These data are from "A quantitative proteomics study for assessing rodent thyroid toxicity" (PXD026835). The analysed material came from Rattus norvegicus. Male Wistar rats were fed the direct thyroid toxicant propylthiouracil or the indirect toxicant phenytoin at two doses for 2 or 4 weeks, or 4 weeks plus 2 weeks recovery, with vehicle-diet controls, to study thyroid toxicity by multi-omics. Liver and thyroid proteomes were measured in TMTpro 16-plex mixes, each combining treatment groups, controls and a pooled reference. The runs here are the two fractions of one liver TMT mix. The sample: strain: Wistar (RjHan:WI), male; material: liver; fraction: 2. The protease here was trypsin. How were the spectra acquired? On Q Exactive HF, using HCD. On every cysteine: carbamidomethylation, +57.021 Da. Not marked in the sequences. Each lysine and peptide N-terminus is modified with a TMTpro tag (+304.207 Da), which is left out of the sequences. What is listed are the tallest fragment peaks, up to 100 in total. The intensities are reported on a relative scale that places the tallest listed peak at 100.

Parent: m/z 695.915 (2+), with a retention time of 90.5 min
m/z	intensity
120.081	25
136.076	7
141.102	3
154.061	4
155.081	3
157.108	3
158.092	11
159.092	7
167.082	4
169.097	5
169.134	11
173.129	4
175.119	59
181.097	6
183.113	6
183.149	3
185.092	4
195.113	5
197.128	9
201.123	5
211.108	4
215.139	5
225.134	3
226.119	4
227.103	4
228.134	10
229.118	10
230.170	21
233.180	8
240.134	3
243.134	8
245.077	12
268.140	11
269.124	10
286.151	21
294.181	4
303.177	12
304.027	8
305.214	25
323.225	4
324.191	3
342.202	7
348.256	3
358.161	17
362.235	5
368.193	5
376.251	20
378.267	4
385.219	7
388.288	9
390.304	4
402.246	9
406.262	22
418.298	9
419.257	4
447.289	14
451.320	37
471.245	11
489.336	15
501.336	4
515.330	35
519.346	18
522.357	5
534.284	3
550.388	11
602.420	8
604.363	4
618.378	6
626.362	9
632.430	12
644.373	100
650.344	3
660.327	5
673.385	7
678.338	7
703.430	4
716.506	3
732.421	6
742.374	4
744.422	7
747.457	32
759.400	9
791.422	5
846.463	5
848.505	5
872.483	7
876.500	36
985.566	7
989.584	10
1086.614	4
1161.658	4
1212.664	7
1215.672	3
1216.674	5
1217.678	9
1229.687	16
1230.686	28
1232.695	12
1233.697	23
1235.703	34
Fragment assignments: y1 at 175.119, y2 at 303.177, y3 at 402.246, y4 at 515.330, y5 at 644.373, y6 at 759.400, y7 at 872.483, y8 at 985.566, b1 at 406.262, b2 at 519.346, b3 at 632.430, b4 at 747.457, b5 at 876.500, b6 at 989.584, y1-H2O at 157.108, y1-NH3 at 158.092, y2-NH3 at 286.151, y3-NH3 at 385.219, y5-H2O at 626.362, y6-NH3 at 742.374, b2-H2O at 501.336, a1 at 378.267, a5 at 848.505, internal ILD at 342.202, internal LDE at 358.161, internal ILDE at 471.245, whole tag at 305.214
Rank 1: TILDELVQR
Confidence in the match: very high
Other candidates: none
Formula: C55[13C]7H108N14[15N]2O19
Matched intensity: 45%
Bond coverage: 8 of 8
Neutral mass: 1389.815 Da